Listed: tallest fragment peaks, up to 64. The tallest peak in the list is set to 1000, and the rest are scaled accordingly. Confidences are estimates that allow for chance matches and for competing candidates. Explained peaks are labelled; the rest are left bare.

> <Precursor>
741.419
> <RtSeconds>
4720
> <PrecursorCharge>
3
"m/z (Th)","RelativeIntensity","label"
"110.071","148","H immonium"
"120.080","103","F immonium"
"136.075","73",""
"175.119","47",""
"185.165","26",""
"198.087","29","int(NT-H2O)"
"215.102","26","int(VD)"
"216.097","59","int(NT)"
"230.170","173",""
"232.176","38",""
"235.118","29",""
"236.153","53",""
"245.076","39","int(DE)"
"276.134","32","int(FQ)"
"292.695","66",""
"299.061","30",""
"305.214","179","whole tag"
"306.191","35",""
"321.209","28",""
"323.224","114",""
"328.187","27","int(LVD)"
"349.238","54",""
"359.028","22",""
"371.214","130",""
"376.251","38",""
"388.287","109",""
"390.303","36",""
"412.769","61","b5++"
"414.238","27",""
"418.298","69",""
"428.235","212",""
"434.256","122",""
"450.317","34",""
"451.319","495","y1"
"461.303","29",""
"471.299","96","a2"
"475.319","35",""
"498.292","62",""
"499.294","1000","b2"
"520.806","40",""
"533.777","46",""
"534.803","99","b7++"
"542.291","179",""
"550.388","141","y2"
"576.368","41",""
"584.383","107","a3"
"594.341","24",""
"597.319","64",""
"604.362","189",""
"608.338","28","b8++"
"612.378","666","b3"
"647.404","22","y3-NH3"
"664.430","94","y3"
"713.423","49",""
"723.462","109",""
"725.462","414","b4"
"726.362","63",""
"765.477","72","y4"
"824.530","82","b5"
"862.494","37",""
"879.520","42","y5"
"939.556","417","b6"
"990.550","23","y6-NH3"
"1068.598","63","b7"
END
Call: [+304.2071]-GHILVDEFQNTNVK[+304.2071]
Estimated confidence: confident, 99%
Formula: C87[13C]14H162N22[15N]4O29
Intensity explained: 64%
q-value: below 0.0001
Species: Mus musculus
Stretches of unproven order: G1-H2

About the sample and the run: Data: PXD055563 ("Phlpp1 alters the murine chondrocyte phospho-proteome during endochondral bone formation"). The sample material stems from Mus musculus. Recorded for this sample: material: chondrocytes; extract: total protein (unenriched); fraction: 05. Digested with trypsin. MS used: Orbitrap Fusion Lumos.